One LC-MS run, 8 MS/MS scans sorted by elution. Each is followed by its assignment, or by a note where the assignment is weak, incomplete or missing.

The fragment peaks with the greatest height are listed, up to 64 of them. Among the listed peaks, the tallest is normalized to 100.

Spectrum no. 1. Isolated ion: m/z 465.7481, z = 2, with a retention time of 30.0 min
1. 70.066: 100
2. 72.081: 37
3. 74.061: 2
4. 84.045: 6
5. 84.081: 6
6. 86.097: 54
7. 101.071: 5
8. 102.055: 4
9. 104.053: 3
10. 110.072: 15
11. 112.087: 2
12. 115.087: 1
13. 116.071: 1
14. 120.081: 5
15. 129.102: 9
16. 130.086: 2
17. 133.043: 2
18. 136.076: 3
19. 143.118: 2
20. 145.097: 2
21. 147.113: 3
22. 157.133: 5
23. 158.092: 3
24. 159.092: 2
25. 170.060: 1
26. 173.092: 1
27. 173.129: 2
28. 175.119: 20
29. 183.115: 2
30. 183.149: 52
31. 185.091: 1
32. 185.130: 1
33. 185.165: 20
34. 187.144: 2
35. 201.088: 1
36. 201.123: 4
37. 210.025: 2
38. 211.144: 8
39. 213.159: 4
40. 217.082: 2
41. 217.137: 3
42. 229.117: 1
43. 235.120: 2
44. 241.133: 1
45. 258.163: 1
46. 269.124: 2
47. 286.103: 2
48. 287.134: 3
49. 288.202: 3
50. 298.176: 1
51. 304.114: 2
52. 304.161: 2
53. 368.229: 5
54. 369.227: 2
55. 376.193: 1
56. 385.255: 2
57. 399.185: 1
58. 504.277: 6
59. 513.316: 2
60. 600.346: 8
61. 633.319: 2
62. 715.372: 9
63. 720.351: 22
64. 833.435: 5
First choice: PISESLER
Assignment confidence: secure, 99%
Identified fragments: P immonium (70.066), E-H2O immonium (84.045), L/I immonium (86.097), E immonium (102.055), R-NH3 immonium (112.087), y(1)-NH3+ (158.092), int. IS-CO (173.129), y(1)+ (175.119), a(2)+ (183.149), int. IS (201.123), b(2)+ (211.144), int. SE (217.082), int. SES-H2O (286.103), y(2)-NH3+ (287.134), b(3)+ (298.176), int. SES (304.114), y(2)+ (304.161), y(4)+ (504.277), y(5)+ (633.319), y(6)+ (720.351), y(7)+ (833.435)

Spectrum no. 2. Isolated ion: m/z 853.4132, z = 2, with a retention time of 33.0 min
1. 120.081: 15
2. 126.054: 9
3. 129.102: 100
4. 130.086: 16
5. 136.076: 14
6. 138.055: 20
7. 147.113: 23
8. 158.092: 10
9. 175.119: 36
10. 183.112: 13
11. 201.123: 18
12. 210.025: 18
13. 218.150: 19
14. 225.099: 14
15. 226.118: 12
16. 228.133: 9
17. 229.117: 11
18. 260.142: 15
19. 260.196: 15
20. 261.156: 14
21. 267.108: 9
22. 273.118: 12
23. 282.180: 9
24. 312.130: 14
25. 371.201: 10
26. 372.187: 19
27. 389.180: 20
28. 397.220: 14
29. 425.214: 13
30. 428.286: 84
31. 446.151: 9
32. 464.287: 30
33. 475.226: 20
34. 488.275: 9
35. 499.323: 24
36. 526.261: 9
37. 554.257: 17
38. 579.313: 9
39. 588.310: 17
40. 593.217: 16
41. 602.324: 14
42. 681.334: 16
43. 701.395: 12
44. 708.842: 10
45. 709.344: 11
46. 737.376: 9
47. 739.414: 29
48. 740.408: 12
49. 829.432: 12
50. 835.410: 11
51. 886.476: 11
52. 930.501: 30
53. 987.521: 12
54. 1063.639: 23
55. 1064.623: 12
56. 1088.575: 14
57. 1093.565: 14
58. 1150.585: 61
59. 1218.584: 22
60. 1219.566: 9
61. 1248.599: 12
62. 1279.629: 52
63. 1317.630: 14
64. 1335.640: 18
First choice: MKEVDEQMLNVQNK
Assignment confidence: probable, 90%
Identified fragments: y(1)-H2O+ (129.102), y(1)-NH3+ (130.086), y(1)+ (147.113), b(2)+ (260.142), y(2)+ (261.156), y(3)-H2O+ (371.201), y(3)-NH3+ (372.187), b(3)+ (389.180), y(4)+ (488.275), y(5)+ (602.324), y(7)-NH3+ (829.432), y(10)+ (1218.584), b(11)+ (1317.630)

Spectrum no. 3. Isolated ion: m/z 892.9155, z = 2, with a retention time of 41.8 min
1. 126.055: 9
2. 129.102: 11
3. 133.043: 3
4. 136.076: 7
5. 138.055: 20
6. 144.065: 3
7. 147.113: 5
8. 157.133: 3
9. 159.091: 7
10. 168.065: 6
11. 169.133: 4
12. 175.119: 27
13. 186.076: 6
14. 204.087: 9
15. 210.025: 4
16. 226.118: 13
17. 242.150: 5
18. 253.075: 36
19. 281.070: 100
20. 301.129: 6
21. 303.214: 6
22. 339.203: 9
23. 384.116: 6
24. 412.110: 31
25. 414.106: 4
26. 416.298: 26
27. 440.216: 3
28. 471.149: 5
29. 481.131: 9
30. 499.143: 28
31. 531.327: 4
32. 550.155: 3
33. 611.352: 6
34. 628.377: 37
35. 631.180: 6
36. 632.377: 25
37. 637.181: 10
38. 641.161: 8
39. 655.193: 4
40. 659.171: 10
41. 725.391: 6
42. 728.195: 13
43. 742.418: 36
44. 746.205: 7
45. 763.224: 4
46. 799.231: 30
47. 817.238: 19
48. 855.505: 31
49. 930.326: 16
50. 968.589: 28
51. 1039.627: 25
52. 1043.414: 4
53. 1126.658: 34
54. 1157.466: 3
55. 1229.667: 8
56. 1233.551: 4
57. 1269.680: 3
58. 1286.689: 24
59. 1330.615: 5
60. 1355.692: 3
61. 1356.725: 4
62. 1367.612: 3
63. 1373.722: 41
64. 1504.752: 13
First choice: C[Pyro-carbamidomethyl]HMSC[Carbamidomethyl]SALLNPDLKR
Assignment confidence: favoured, 75%
Also possible: none of these - outside chance, 25%
Identified fragments: C(cam) immonium (133.043), y(1)+ (175.119), a(2)+ (253.075), b(2)+ (281.070), y(2)+ (303.214), a(3)+ (384.116), b(3)+ (412.110), y(3)+ (416.298), int. LNPD (440.216), a(4)+ (471.149), b(4)-H2O+ (481.131), b(4)+ (499.143), y(4)+ (531.327), y(5)-NH3+ (611.352), y(5)+ (628.377), a(5)+ (631.180), b(5)-H2O+ (641.161), b(5)+ (659.171), y(6)-NH3+ (725.391), b(6)-H2O+ (728.195), y(6)+ (742.418), b(6)+ (746.205), b(7)-H2O+ (799.231), b(7)+ (817.238), y(7)+ (855.505), b(8)+ (930.326), y(8)+ (968.589), y(9)+ (1039.627), b(9)+ (1043.414), y(10)+ (1126.658), y(11)+ (1286.689), y(12)+ (1373.722), y(13)+ (1504.752)

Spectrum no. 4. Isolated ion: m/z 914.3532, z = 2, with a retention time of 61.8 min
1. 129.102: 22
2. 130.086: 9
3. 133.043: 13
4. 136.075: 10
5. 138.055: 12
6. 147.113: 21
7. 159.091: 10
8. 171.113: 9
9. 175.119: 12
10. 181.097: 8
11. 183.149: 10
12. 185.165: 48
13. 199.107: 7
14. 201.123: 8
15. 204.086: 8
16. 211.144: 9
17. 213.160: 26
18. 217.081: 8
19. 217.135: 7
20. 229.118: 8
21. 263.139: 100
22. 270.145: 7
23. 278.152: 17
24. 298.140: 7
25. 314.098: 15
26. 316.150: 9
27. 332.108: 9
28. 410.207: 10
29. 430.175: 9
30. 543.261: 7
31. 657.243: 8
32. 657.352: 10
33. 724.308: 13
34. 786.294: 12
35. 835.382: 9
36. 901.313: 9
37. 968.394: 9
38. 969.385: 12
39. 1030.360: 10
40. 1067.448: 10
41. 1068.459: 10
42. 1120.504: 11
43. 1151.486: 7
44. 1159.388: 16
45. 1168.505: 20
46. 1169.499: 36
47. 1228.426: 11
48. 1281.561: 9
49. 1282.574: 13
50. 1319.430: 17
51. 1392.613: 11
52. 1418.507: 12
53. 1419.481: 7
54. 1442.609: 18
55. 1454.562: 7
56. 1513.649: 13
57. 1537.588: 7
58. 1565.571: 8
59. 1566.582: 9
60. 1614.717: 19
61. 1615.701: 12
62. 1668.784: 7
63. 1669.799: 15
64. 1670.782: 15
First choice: SSEESHEDEEC[Carbamidomethyl]VFPF
Assignment confidence: secure, 99%
Identified fragments: C(cam) immonium (133.043), y(2)+ (263.139), y(3)+ (410.207), b(6)+ (657.243), b(7)+ (786.294), b(8)+ (901.313), b(9)+ (1030.360), b(10)+ (1159.388), b(11)+ (1319.430), b(12)+ (1418.507), b(13)+ (1565.571), b(13)+ iso1 (1566.582)

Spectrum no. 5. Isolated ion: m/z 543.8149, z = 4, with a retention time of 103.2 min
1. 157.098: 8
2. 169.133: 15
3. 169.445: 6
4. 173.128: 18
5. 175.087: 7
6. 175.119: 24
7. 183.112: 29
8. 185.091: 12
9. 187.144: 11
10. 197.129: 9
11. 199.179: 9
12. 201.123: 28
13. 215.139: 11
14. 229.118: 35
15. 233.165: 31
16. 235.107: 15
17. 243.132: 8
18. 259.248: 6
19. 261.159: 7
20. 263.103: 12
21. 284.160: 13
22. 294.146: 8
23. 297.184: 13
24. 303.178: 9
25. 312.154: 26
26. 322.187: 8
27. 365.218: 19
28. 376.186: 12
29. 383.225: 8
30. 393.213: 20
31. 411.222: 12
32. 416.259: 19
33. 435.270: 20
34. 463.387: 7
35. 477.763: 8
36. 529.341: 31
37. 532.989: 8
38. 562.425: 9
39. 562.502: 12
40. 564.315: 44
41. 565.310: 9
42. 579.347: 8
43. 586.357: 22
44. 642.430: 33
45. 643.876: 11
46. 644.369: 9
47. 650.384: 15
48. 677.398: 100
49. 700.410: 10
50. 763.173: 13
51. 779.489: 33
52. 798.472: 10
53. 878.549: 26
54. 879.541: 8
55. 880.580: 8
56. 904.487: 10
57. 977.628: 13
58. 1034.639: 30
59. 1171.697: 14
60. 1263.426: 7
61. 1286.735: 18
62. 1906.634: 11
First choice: LDFISPVIDHGVVHLILGAR via the M+1 peak
Assignment confidence: secure, 99%
Identified fragments: y(1)+ (175.119), a(2)+ (201.123), b(2)+ (229.118), int. SPV (284.160), y(3)+ (303.178), b(3)+ (376.186), y(4)+ (416.259), y(5)+ (529.341), y(11)++ (586.357), y(6)+ (642.430), y(12)++ (643.876), y(13)++ (700.410), y(7)+ (779.489), y(15)++ (798.472), y(8)+ (878.549), y(9)+ (977.628), y(10)+ (1034.639), y(11)+ (1171.697), y(12)+ (1286.735)

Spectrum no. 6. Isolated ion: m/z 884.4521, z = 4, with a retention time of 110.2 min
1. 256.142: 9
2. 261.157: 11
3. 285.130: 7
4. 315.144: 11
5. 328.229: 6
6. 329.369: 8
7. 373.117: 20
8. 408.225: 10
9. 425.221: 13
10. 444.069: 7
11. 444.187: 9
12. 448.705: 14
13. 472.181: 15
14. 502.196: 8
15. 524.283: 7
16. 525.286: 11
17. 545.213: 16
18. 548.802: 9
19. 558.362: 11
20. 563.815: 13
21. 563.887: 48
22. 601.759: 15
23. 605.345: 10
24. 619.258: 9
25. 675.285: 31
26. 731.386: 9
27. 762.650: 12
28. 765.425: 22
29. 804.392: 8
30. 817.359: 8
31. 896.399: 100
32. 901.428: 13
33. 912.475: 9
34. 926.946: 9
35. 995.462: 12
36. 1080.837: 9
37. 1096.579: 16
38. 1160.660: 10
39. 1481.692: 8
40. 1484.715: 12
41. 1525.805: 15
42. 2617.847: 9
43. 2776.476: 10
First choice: MKYPHLVVGALASSAPIWQFNDLVPC[Carbamidomethyl]DVFMK via the M+1 peak
Assignment confidence: probable, 90%
Identified fragments: int. PC[Carbamidomethyl]D (373.117), y(3)+ (425.221), y(7)++ (448.705), int. VPC[Carbamidomethyl]D (472.181), y(4)+ (524.283), y(4)+ iso1 (525.286), b(10)++ (548.802), b(11)++ (605.345), int. PC[Carbamidomethyl]DVF (619.258), y(7)+ (896.399), b(25)+++ (912.475), y(8)+ (995.462), b(10)+ (1096.579), y(12)+ (1484.715), b(15)+ (1525.805)

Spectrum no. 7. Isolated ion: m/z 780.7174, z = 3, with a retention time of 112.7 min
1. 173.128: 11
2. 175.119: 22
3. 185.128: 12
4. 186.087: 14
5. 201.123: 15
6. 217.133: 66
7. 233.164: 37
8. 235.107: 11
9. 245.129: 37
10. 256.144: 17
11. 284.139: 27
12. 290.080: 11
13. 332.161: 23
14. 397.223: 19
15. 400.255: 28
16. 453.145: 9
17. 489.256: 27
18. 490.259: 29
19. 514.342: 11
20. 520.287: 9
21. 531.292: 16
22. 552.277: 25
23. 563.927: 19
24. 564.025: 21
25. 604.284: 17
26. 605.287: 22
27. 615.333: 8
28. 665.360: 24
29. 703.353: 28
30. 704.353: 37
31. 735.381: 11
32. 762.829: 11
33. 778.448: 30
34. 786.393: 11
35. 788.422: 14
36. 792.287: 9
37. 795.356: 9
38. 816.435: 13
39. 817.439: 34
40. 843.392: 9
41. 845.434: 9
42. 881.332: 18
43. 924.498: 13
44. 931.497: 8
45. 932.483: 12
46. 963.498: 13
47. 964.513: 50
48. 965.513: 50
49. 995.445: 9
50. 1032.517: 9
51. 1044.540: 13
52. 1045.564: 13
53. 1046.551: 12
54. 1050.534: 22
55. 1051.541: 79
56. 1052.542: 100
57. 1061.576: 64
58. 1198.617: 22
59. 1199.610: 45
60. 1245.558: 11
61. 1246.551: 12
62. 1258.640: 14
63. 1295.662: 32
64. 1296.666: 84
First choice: EDLC[Carbamidomethyl]EYALGQVPWLLNQYK via the M+1 peak
Assignment confidence: probable, 90%
Identified fragments: y(8)++ (531.292), y(4)+ (552.277), y(5)+ (665.360), y(6)+ (778.448), b(6)-H2O+ (792.287), b(7)+ (881.332), y(8)-NH3+ (1044.540), y(8)+ (1061.576)

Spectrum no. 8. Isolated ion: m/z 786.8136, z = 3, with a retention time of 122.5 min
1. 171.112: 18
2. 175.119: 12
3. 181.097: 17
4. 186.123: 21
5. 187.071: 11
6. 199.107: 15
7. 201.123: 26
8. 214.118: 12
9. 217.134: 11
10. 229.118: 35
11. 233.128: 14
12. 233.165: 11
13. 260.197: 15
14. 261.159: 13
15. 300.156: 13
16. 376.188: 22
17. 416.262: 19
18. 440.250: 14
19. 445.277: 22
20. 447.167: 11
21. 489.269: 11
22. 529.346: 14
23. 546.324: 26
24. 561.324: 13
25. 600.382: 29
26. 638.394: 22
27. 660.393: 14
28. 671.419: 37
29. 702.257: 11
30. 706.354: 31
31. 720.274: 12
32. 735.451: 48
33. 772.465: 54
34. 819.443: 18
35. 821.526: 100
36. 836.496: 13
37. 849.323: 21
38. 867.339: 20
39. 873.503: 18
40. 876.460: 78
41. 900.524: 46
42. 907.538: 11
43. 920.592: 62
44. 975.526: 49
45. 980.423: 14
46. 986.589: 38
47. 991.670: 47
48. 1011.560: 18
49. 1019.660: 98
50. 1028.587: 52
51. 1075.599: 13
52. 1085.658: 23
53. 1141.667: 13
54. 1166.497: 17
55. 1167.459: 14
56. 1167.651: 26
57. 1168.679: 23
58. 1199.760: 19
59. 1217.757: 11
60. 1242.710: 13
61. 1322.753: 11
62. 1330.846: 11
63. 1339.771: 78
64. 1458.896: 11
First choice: LRPLLLDVVPTIQQTAALALGR
Assignment confidence: secure, 99%
Identified fragments: int. LG (171.112), y(1)+ (175.119), int. PT-H2O (181.097), int. PT (199.107), int. LD-CO (201.123), int. LD (229.118), y(4)+ (416.262), int. PTIQ (440.250), y(5)+ (529.346), y(6)+ (600.382), y(7)+ (671.419), y(8)+ (772.465), b(7)+ (821.526), y(9)+ (900.524), b(8)+ (920.592), a(9)+ (991.670), y(10)-NH3+ (1011.560), b(9)+ (1019.660), y(10)+ (1028.587), y(11)+ (1141.667), b(11)-H2O+ (1199.760), b(11)+ (1217.757), y(12)+ (1242.710), y(13)-NH3+ (1322.753), b(12)+ (1330.846), y(13)+ (1339.771), b(13)+ (1458.896)

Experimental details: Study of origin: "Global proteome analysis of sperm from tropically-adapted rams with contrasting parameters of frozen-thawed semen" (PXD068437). The sample was sourced from Ovis aries. Label-free shotgun proteomics of sperm from tropically adapted hair rams classified as high or low semen freezability based on the loss of post-thaw motility. Each ram contributed two pooled sperm samples, from odd- and even-numbered collection days, each run in technical duplicate. The aim was to find proteins linked to sperm cryotolerance. Sample conditions: strain: hair sheep. The protease here was trypsin. The peptides were measured on Q Exactive Plus.